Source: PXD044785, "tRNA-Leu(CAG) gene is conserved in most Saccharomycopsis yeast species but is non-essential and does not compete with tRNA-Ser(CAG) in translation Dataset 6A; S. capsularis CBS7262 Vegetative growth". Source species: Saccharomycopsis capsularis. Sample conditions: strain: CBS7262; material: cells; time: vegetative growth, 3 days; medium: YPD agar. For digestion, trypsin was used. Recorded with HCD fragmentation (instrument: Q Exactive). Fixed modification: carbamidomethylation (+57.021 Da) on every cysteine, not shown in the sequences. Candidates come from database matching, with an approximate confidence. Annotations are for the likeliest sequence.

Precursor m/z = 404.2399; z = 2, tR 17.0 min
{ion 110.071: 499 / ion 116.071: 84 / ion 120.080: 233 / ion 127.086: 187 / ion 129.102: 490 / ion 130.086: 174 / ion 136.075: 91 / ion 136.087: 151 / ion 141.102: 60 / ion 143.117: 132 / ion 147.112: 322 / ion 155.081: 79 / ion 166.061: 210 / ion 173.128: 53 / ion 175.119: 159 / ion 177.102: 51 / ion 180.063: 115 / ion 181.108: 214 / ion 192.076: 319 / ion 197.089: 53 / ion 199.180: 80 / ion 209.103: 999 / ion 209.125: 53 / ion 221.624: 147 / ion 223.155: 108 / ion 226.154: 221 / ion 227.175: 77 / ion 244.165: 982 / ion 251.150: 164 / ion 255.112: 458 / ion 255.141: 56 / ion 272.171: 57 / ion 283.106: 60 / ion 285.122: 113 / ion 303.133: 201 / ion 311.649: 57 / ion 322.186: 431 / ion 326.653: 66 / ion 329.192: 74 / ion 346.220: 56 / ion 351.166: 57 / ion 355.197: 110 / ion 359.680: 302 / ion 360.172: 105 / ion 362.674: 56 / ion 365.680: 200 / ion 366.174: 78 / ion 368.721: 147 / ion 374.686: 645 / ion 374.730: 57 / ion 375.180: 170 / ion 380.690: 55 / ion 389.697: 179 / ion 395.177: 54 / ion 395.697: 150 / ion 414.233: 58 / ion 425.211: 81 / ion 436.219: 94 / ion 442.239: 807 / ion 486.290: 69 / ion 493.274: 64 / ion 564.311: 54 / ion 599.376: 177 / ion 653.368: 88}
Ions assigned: 110.071 = imm H, 129.102 = y1-H2O, 130.086 = y1-NH3, 147.112 = y1, 181.108 = a2, 209.103 = b2, 226.154 = y2-H2O, 244.165 = y2, 322.186 = b3, 355.197 = y3-H2O, 368.721 = y6²⁺, 486.290 = y4, 493.274 = internal HLLE, 564.311 = b5, 599.376 = y5
Match: AHLLEPK (99%)
Elemental formula: C37H62N10O10
Theoretical neutral mass: 806.4650 Da
Matched intensity: 41%
Bond coverage: 5 of 6
Precursor neutral mass: 806.465 Da
Order not fixed by the main ion series: L4-E5